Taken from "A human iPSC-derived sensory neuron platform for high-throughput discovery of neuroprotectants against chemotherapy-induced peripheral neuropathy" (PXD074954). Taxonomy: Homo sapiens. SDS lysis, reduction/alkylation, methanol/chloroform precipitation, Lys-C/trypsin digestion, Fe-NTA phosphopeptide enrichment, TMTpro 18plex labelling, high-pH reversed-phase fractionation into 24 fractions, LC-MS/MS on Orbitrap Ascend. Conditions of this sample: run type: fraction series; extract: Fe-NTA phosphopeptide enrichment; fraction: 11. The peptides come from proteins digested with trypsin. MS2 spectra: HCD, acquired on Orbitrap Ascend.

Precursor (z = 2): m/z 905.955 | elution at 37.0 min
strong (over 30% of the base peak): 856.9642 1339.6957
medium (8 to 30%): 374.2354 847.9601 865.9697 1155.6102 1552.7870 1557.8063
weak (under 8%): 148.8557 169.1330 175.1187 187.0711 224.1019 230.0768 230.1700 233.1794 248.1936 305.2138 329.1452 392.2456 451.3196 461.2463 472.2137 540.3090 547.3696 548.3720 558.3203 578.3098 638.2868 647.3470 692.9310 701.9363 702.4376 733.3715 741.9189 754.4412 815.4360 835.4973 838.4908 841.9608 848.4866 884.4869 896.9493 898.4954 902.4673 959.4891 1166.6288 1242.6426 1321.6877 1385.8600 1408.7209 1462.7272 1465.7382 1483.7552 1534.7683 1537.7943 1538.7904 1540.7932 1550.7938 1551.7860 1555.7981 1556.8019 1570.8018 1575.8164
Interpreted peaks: 175.12 -> y1, 461.25 -> y4, 647.35 -> y6, 815.44 -> y8, 902.47 -> y9, 959.49 -> y10, 1155.61 -> y12, 578.31 -> y12^2, 1242.64 -> y13, 1339.70 -> y14, 472.21 -> b1, 1321.69 -> y14-H2O, 558.32 -> b3-H3PO4, 638.29 -> b3-H2O, 754.44 -> b5-H3PO4, 898.50 -> b7-H3PO4, 856.96 -> parent-H3PO4^2, 896.95 -> parent-H2O^2, 305.21 -> whole tag
Peptide candidates:
1. [+304.2071]-S[+79.9663]PSPVGSPASVAQSR (0.99)
Modifications: a TMTpro tag on the N-terminus and phosphorylation on S1; Bonds covered: 9 of 14; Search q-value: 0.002; Stretches of unproven order: P4-V5, P8-A9, S10-V11, A12-S14